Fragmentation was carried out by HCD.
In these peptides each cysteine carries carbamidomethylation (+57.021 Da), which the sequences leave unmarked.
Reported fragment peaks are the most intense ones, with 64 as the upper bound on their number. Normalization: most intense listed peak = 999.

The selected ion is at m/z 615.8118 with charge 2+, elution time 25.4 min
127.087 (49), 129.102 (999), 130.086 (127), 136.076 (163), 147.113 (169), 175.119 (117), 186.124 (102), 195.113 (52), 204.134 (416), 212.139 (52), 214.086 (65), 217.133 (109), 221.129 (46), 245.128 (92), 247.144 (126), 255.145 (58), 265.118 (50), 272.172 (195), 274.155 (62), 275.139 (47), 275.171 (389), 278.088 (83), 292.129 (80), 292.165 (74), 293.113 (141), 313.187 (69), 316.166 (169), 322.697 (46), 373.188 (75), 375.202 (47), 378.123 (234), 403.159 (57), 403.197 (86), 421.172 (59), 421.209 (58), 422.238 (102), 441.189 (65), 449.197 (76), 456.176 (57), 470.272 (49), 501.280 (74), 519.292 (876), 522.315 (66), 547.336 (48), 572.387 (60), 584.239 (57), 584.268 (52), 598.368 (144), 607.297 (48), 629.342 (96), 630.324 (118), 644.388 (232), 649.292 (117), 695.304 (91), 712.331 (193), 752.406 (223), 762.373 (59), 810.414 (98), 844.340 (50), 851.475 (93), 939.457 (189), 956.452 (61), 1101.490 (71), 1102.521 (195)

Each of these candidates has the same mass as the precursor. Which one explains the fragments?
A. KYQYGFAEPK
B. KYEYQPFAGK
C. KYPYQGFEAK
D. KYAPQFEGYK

Choice B (KYEYQPFAGK).

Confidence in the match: near certain
Peaks accounted for: 129.102 -> y1-H2O | 130.086 -> y1-NH3 | 136.076 -> immonium Y | 147.113 -> y1 | 186.124 -> y2-H2O | 204.134 -> y2 | 217.133 -> int PF-CO | 245.128 -> int PF | 265.118 -> int YE-CO | 274.155 -> b2-H2O | 275.139 -> b2-NH3 | 275.171 -> y3 | 292.129 -> int YQ | 292.165 -> b2 | 293.113 -> int YE | 316.166 -> int PFA | 373.188 -> int QPF | 403.159 -> int EYQ-H2O | 403.197 -> b3-H2O | 421.172 -> int EYQ | 421.209 -> b3 | 422.238 -> y4 | 456.176 -> int YEY | 519.292 -> y5 | 584.239 -> int YEYQ | 584.268 -> b4 | 607.297 -> parent-NH3++ | 630.324 -> y6-NH3 | 695.304 -> b5-NH3 | 712.331 -> b5 | 810.414 -> y7 | 939.457 -> y8 | 956.452 -> b7 | 1102.521 -> y9